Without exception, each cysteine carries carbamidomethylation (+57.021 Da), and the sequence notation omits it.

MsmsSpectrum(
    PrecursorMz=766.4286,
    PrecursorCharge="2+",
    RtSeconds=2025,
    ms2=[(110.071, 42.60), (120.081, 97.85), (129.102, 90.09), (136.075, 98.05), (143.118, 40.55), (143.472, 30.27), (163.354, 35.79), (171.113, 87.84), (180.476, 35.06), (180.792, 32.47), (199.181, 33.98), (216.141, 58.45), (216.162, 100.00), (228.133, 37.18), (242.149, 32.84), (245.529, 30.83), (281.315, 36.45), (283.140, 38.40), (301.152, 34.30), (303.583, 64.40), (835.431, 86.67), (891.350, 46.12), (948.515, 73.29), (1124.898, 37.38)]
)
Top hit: VAINSVLAFENNLK
Assignment confidence: uncertain, 60%
Close rivals: something unlisted [uncertain, 40%]
Neutral mass: 1530.843 Da
Labelled peaks:
* 120.08 = imm(F)
* 129.10 = y1-H2O
* 143.12 = a2
* 171.11 = b2
* 283.14 = int(NSV-H2O)
* 301.15 = int(NSV)
* 835.43 = y7
* 948.52 = y8

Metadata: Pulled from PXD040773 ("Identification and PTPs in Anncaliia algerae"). Organism(s): Anncaliia algerae. Sample details: material: purified polar tubes from germinated spores; extract: total extract: 2.5% SDS with 100 mM DTT. Proteolysis: trypsin. Instrument: Q Exactive HF (fragmentation by HCD).